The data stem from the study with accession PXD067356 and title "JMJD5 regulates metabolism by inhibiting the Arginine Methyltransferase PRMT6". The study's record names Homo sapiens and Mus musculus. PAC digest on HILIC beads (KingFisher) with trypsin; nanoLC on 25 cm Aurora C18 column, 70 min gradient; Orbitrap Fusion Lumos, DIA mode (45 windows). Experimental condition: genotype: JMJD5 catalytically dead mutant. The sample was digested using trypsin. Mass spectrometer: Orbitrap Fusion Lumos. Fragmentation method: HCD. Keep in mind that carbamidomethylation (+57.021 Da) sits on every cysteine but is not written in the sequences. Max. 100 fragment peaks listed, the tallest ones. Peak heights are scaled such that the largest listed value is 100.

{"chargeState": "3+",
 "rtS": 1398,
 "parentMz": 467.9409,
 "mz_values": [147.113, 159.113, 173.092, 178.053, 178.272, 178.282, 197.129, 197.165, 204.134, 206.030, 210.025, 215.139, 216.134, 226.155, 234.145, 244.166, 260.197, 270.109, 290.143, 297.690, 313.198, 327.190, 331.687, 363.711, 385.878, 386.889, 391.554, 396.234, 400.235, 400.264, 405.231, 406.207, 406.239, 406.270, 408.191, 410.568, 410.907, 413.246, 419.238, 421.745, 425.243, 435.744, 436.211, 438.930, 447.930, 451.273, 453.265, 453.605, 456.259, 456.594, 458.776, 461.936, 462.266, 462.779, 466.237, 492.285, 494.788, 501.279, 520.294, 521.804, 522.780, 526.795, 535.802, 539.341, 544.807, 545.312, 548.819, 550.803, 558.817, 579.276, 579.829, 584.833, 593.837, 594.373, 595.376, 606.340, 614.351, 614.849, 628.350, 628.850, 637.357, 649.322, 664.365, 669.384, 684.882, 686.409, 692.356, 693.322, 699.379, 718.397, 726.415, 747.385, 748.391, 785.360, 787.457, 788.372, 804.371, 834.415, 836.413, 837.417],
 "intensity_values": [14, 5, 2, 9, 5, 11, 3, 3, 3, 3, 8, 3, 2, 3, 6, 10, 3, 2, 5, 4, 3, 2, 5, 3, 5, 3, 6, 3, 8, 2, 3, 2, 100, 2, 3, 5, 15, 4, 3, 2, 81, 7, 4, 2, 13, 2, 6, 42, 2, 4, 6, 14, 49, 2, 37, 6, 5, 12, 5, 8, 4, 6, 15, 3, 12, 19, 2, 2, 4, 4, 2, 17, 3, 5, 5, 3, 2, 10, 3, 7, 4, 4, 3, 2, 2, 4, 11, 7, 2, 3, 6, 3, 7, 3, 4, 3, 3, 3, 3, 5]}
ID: [+43.0058]-IRTSPTFRRPK - 0.75
Precursor neutral mass: 1400.801 Da
Peak assignments: 462.266 -> parent-NH3 3+, 545.312 -> y9 2+, 147.113 -> y1, 461.936 -> parent-H2O 3+, 501.279 -> b4, 614.849 -> y10-NH3 2+, 244.166 -> y2, 494.788 -> y8 2+, 686.409 -> y5-NH3, 787.457 -> y6-NH3, 396.234 -> b3-H2O, 226.155 -> y2-H2O, 313.198 -> b2, 539.341 -> y4-NH3, 628.350 -> b10 2+, 451.273 -> y7 2+, 699.379 -> b6, 614.351 -> y10-H2O 2+, 579.829 -> b9 2+, 400.264 -> y3